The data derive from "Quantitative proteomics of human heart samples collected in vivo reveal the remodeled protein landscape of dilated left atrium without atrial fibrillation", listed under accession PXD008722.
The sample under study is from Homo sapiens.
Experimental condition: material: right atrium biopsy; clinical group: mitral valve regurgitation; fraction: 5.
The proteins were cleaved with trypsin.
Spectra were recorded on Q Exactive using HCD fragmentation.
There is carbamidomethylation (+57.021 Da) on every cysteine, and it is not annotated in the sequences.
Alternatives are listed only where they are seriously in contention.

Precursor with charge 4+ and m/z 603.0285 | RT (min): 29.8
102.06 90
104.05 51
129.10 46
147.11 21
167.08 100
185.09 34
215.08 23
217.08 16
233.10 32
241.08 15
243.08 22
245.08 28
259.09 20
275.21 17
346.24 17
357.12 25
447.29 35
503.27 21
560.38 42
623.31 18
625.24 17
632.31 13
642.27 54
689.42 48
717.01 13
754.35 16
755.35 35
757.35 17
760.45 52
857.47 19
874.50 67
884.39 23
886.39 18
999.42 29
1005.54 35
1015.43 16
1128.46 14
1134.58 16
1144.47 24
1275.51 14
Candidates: {"EMNERLEDEEEMNAELTAKK": "confident"}
Mods: none | Molecular formula: C97H161N27O40S2 | Calculated mass: 2408.0836 Da | Precursor mass error: +0.6 ppm | Backbone bonds with an ion: 13 of 19 | Residues whose order the peaks leave open: E1-M2, N3-E7, D8-E9
Identified fragments:
y1 147.11
y2 275.21
y3 346.24
y4 447.29
y5 560.38
y6 689.42
y7 760.45
y8 874.50
y9 1005.54
y9^2 503.27
y10 1134.58
y11^2 632.31
y13^2 754.35
y18^3 717.01
b10 1275.51
y1-H2O 129.10
y8-NH3 857.47
y11-H2O^2 623.31
b2-H2O 243.08
b3-H2O 357.12
b5-H2O 642.27
b6-H2O 755.35
b7-H2O 884.39
b8-H2O 999.42
b9-H2O 1128.46
a1 102.06
a2 233.10
internal ED-CO 217.08
internal EE-H2O 241.08
internal ED 245.08
internal EE 259.09
M immonium 104.05